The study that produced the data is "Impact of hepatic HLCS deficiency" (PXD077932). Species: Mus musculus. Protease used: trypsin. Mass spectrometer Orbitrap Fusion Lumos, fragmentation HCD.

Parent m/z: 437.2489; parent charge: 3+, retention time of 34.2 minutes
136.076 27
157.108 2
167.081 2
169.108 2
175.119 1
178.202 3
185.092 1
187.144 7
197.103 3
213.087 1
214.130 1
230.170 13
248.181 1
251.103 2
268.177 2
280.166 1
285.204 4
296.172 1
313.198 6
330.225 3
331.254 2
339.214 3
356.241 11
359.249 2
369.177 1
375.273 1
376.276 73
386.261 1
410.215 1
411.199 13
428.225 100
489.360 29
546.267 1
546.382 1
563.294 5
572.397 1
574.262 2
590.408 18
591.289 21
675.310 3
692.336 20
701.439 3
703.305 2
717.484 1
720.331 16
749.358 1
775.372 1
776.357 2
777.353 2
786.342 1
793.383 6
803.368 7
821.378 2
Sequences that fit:
- RGVDYETLK[TMT6plex], 0.99
Modifications: a TMT 6/10/11-plex tag on K9 | Calculated monoisotopic mass: 1308.7241 Da | Precursor mass error: +0.6 ppm | Explained intensity: 83% | Bonds covered: 7 of 8 | Precursor neutral mass: 1308.725 Da | Order not shown by the fragments: R1-G2
Labelled peaks: y1+ 376.276; y2+ 489.360; y3+ 590.408; b2+ 214.130; b3+ 313.198; b4+ 428.225; b5+ 591.289; b6+ 720.331; b7+ 821.378; y1-NH3+ 359.249; y3-H2O+ 572.397; y4-H2O+ 701.439; b2-NH3+ 197.103; b3-NH3+ 296.172; b4-H2O+ 410.215; b5-NH3+ 574.262; b6-NH3+ 703.305; b7-H2O+ 803.368; a3+ 285.204; a5+ 563.294; a6+ 692.336; a7+ 793.383; Imm-Y 136.076; intact tag 230.170